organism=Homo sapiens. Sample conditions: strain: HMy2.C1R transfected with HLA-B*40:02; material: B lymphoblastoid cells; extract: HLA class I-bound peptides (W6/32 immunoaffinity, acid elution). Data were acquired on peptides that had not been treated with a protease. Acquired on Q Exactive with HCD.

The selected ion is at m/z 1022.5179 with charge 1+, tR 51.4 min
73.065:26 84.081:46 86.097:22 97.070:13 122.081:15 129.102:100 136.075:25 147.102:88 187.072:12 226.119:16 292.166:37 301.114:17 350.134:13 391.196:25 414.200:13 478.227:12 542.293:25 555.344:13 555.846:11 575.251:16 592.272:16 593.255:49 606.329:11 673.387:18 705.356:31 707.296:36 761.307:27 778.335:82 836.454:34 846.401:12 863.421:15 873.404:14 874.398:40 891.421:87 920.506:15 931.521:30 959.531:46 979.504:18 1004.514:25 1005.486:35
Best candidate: GEYKDNALL
Probability: 99%
Also possible: -
Formula: C45H71N11O16; Calculated monoisotopic mass: 1021.5080 Da; Error: +2.5 ppm; Intensity explained: 57%; Backbone bonds with an ion: 7 of 8; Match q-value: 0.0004; Protein's organism: Homo sapiens; Precursor neutral mass: 1021.511 Da
Annotated peaks:
73.065 26 unknown
84.081 46 K-NH3 immonium
86.097 22 L/I immonium
97.070 13 unknown
122.081 15 unknown
129.102 100 unknown
136.075 25 Y immonium
147.102 88 unknown
187.072 12 b2
226.119 16 unknown
292.166 37 int YK
301.114 17 int DNA
350.134 13 b3
391.196 25 unknown
414.200 13 int DNAL
478.227 12 b4
542.293 25 unknown
555.344 13 unknown
555.846 11 unknown
575.251 16 b5-H2O
592.272 16 unknown
593.255 49 b5
606.329 11 unknown
673.387 18 y6
705.356 31 unknown
707.296 36 b6
761.307 27 b7-NH3
778.335 82 b7
836.454 34 y7
846.401 12 unknown
863.421 15 a8
873.404 14 b8-H2O
874.398 40 b8-NH3
891.421 87 b8
920.506 15 unknown
931.521 30 unknown
959.531 46 unknown
979.504 18 unknown
1004.514 25 p-H2O
1005.486 35 p-NH3